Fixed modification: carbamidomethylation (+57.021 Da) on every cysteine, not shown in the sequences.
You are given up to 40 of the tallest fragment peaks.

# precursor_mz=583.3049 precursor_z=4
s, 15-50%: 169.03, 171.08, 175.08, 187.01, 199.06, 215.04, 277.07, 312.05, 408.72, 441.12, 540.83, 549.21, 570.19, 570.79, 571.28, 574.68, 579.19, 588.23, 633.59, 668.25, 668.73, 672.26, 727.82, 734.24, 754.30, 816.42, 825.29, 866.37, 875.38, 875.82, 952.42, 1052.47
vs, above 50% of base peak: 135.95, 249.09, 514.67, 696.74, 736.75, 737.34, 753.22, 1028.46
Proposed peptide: VVGEPVDELGPVGTEDKSPIHR
Reliability: 90%
Lower-ranked matches: none found
Modified residues: none | Elemental formula: C101H164N28O35 | Monoisotopic mass: 2329.1914 Da | Share of listed intensity explained: 31% | Bonds covered: 9 of 21 | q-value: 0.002 | Source protein: ATP synthase subunit beta (atpD, Q10Z38) | Protein positions: 103-124 | Observed mass: 2329.190 Da
Identified fragments: 171.08 -> a2; 175.08 -> y1; 199.06 -> b2; 312.05 -> y2; 570.79 -> y10^2; 579.19 -> prec-18^4; 668.73 -> y12^2; 696.74 -> y13^2; 737.34 -> y6; 753.22 -> y14^2; 825.29 -> b8; 875.82 -> y16^2

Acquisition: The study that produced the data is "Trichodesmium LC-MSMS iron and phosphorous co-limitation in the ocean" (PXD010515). Sample from Trichodesmium erythraeum IMS101. Experimental condition: strain: IMS101. Protease: trypsin. Source instrument: Orbitrap Fusion. Fragment m/z values are accurate only to about 0.5.